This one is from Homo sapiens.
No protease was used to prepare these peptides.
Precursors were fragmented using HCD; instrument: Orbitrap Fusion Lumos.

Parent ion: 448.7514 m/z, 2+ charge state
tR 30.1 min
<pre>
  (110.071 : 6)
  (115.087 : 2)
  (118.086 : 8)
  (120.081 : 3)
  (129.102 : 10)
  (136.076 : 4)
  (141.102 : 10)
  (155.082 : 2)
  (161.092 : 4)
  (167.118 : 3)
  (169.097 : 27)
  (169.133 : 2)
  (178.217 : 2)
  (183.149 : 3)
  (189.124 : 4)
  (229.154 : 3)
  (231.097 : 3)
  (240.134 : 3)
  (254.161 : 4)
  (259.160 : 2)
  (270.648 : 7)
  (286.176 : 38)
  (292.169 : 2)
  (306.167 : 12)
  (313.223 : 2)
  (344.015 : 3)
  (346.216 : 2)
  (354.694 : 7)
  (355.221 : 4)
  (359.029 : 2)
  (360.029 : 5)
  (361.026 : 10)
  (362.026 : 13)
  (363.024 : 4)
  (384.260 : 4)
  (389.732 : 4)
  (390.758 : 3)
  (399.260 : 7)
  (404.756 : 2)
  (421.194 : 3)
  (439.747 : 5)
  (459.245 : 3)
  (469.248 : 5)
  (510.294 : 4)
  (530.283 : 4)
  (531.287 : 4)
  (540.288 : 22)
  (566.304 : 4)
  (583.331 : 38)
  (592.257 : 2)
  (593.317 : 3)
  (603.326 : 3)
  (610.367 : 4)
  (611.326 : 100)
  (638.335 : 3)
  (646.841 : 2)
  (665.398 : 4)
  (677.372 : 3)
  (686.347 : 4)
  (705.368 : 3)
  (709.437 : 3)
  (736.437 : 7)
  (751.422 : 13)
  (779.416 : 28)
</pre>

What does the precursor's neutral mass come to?
By the relation M = (m/z − 1.00728) × 2, M is 895.488 Da.

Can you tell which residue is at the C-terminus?
V, that is, valine.

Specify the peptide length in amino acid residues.
It contains 9 residues.

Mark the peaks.
118.09 [y1+ +V], 189.12 [y2+ +A], 286.18 [y3+ +P], 254.16 [b2+ +RP], 469.25 [b4+ +SQ], 540.29 [b5+ +A], 270.65 [b5++], 611.33 [b6+ +A], 306.17 [b6++], 354.69 [b7++ +P], 779.42 [b8+ +A], 593.32 [b6-H2O+], 583.33 [a6+], 751.42 [a8+], 439.75 [precursor-H2O++], 141.10 [int(AP-CO)], 169.10 [int(AP)], 240.13 [int(AAP)]

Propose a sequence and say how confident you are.
  RPSQAAPAV 99%

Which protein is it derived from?
Alpha-taxilin (TXLNA, P40222), residues 33 to 41.

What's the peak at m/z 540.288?
m/z 540.288: b5+, the first 5 residues (RPSQA), charge 1+.

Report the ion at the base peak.
The m/z 611.326 peak is b6+, meaning the first 6 residues (RPSQAA), charge 1+.

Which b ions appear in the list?
b2, b4, b5, b6, b7 and b8.